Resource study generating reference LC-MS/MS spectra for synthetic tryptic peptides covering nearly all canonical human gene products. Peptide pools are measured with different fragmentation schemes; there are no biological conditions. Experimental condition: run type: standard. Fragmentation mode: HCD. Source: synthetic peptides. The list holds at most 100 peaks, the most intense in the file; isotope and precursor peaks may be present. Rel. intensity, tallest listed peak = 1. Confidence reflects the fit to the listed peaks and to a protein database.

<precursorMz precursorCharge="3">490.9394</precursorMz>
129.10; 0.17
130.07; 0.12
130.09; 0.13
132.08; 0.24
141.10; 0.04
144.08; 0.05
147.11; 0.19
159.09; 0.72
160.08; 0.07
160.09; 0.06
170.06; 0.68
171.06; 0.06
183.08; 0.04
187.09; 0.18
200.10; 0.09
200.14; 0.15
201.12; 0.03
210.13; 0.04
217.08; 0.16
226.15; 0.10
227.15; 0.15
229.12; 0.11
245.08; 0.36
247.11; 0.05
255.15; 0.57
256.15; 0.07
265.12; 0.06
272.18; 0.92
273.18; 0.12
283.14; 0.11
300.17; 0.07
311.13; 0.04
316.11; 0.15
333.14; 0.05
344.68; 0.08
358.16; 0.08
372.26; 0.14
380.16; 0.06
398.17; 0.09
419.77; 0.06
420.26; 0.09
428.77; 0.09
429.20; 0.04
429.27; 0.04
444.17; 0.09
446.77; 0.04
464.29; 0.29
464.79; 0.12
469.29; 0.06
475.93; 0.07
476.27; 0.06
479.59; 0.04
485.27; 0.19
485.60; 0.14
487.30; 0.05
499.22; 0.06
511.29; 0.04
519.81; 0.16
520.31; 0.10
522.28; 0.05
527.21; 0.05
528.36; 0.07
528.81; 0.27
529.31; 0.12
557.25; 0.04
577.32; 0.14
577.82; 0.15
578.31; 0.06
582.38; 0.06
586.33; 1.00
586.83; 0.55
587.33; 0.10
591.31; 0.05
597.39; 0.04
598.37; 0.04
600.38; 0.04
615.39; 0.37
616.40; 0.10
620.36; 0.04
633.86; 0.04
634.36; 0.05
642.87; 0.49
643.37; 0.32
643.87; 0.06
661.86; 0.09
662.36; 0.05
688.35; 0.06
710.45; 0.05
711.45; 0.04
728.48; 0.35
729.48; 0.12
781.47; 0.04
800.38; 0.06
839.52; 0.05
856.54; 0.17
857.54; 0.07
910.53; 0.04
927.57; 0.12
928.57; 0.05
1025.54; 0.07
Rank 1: WIDEAQLSRPKK
Certainty: firm
Molecular formula: C66H107N19O19
Error: -1.8 ppm
Bond coverage: 10 of 11
Residues whose order the peaks leave open: P10-K11
Fragment ions:
- y1, 147.11
- y3, 372.26
- y4, 528.36
- y5, 615.39
- y6, 728.48
- y7, 856.54
- y7 2+, 428.77
- y8, 927.57
- y8 2+, 464.29
- y9 2+, 528.81
- y10 2+, 586.33
- y11 2+, 642.87
- b2, 300.17
- y1-H2O, 129.10
- y1-NH3, 130.09
- y5-H2O, 597.39
- y5-NH3, 598.37
- y7-NH3, 839.52
- y7-H2O 2+, 419.77
- y7-NH3 2+, 420.26
- y9-H2O 2+, 519.81
- y10-H2O 2+, 577.32
- y10-NH3 2+, 577.82
- y11-H2O 2+, 633.86
- y11-NH3 2+, 634.36
- a2, 272.18
- p-NH3 3+, 485.27
- internal AQ, 200.10
- internal LS, 201.12
- internal DE-CO, 217.08
- internal PK, 226.15
- internal ID, 229.12
- internal DE, 245.08
- internal DEA, 316.11
- internal IDE, 358.16
- internal IDEA, 429.20
- internal DEAQ, 444.17
- internal SRPK, 469.29
- imm(W), 159.09
- imm(W) iso1, 160.09
- a2 iso1, 273.18
- y7 2+ iso1, 429.27
- y8 2+ iso1, 464.79
- p-NH3 3+ iso1, 485.60
- y9-H2O 2+ iso1, 520.31
- y9 2+ iso1, 529.31
- y10-NH3 2+ iso1, 578.31
- y10 2+ iso1, 586.83
- y10 2+ iso2, 587.33
- y5 iso1, 616.40
- y11 2+ iso1, 643.37
- y11 2+ iso2, 643.87
- y6 iso1, 729.48
- y7 iso1, 857.54
- y8 iso1, 928.57